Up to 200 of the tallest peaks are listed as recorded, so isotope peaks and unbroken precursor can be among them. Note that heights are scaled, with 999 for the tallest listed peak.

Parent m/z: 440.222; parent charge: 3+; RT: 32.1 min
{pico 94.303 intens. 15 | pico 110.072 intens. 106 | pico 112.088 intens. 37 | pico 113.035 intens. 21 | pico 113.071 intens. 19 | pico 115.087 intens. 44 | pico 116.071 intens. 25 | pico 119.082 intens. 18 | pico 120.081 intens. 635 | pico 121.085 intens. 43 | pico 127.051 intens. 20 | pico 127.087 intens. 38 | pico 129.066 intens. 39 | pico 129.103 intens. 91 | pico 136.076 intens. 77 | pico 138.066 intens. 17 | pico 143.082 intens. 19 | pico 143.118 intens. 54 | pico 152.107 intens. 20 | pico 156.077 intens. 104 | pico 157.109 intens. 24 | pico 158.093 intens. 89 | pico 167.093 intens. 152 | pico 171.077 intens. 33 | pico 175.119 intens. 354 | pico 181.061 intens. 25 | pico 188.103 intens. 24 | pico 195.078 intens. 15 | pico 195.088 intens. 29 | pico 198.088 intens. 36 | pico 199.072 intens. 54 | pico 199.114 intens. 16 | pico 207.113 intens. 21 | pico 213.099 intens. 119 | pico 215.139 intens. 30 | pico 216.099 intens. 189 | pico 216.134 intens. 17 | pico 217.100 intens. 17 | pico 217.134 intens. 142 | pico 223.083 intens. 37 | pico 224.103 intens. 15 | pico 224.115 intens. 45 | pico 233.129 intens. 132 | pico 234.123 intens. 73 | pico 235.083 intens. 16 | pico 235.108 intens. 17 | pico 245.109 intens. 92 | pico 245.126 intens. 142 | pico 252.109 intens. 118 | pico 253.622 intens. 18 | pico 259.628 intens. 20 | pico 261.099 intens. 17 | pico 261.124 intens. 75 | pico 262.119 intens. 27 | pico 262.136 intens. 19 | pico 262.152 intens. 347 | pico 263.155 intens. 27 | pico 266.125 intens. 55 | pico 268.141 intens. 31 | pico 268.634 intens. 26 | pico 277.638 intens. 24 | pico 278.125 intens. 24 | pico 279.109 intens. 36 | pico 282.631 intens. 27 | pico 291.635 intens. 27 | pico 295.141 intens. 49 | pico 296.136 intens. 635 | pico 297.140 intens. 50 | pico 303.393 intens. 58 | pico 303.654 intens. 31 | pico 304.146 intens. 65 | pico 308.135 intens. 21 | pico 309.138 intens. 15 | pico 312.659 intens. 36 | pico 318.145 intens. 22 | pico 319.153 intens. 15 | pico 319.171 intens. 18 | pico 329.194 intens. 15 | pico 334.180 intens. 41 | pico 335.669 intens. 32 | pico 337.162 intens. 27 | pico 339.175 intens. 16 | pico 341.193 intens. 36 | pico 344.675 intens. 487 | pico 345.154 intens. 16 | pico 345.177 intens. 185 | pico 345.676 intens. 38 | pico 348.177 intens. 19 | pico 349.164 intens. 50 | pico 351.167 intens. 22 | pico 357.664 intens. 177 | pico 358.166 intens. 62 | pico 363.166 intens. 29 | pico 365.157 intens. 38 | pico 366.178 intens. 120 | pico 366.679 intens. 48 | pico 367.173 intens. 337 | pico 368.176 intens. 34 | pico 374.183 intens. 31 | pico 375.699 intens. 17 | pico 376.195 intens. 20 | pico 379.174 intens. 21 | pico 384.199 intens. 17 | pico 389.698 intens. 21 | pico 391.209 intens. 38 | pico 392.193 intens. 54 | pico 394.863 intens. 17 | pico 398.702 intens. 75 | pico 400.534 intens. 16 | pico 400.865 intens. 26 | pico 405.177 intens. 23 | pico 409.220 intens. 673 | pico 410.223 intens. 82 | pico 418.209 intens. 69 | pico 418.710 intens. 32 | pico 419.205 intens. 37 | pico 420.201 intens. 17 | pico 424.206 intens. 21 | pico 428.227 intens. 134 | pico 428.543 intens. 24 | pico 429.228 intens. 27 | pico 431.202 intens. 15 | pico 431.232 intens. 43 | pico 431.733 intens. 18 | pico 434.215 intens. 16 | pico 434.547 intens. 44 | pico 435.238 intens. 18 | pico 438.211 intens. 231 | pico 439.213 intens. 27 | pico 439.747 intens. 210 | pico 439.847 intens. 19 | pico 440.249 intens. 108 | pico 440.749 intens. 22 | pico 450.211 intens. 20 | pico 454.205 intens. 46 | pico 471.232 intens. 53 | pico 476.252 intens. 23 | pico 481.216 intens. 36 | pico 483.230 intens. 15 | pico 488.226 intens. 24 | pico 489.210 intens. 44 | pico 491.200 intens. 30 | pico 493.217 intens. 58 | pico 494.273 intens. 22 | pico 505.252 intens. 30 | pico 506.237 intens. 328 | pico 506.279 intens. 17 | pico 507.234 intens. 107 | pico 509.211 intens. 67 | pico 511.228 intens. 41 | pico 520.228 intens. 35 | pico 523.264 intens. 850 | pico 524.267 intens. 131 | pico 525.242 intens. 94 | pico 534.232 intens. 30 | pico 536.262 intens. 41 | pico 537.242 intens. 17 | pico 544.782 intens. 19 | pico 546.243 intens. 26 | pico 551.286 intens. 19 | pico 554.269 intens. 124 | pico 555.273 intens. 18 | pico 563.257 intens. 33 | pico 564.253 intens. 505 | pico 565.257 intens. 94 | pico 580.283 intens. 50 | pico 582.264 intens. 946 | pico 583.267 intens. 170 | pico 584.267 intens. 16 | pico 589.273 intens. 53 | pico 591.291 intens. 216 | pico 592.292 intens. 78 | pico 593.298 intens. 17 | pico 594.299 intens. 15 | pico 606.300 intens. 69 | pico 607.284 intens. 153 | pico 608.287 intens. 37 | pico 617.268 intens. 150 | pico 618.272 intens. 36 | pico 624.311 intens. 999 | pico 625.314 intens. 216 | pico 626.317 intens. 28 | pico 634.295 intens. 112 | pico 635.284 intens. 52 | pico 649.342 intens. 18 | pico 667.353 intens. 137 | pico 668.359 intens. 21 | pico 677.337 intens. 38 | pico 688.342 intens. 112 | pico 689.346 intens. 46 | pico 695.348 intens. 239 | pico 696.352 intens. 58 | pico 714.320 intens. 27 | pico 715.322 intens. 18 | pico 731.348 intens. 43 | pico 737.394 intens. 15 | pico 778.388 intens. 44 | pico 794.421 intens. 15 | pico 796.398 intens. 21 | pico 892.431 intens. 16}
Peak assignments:
mz,ion
175.119,y1 +R
262.152,y2 +S
409.220,y3 +F
523.264,y4 +N
262.136,y4++
624.311,y5 +T
312.659,y5++
737.394,y6 +I
794.421,y7 +G
296.136,b2 +TH[+57.0215]
367.173,b3 +A
438.211,b4 +A
525.242,b5 +S
582.264,b6 +G
291.635,b6++
695.348,b7 +I
348.177,b7++
796.398,b8 +T
398.702,b8++
157.109,y1-H2O
158.093,y1-NH3
245.126,y2-NH3
391.209,y3-H2O
392.193,y3-NH3
505.252,y4-H2O
506.237,y4-NH3
253.622,y4-NH3++
606.300,y5-H2O
607.284,y5-NH3
303.654,y5-H2O++
304.146,y5-NH3++
278.125,b2-H2O
349.164,b3-H2O
420.201,b4-H2O
564.253,b6-H2O
282.631,b6-H2O++
677.337,b7-H2O
778.388,b8-H2O
389.698,b8-H2O++
892.431,b9-H2O
268.141,a2
339.175,a3
554.269,a6
667.353,a7
434.215,p-H2O+++
434.547,p-NH3+++
115.087,internal-AA-CO
143.082,internal-AA
188.103,internal-TN-CO
198.088,internal-TN-H2O
207.113,internal-FS-CO
215.139,internal-IT
216.099,internal-TN
217.100,internal-FS-H2O
234.123,internal-NF-CO
235.108,internal-FS
262.119,internal-NF
266.125,internal-H[+57.0215]A
337.162,internal-H[+57.0215]AA
345.154,internal-TNF-H2O
363.166,internal-TNF
476.252,internal-ITNF
110.072,immonium H
112.088,immonium R-NH3
120.081,immonium F
121.085,immonium F M+1
263.155,y2 M+1
297.140,b2 M+1
368.176,b3 M+1
410.223,y3 M+1
439.213,b4 M+1
524.267,y4 M+1
555.273,a6 M+1
565.257,b6-H2O M+1
583.267,b6 M+1
584.267,b6 M+2
608.287,y5-NH3 M+1
625.314,y5 M+1
626.317,y5 M+2
668.359,a7 M+1
696.352,b7 M+1
Plausible peptides:
* TH[+57.0215]AASGITNFSR, toss-up
* [+57.0215]-THAASGITNFSR, long shot
The site of the modification is ambiguous.

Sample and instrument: Sample organism: Methanococcus maripaludis. The study asks which genes and proteins of the methanogenic archaeon Methanococcus maripaludis respond to selenium supply. Five replicate cultures grown with selenite (culture 0) were serially passaged eight times in selenium-free medium (cultures 1 to 8), and the proteome and transcriptome of selenium-adequate and selenium-depleted cells were compared. Selenium sources and putative transporter mutants were further tested with a reporter strain. Sample details: strain: JJ (DSM 2067); genome: CP026606; material: cells; medium: McSe medium. Digestion enzyme: trypsin. Fragmentation was carried out by HCD, with Q Exactive as the instrument.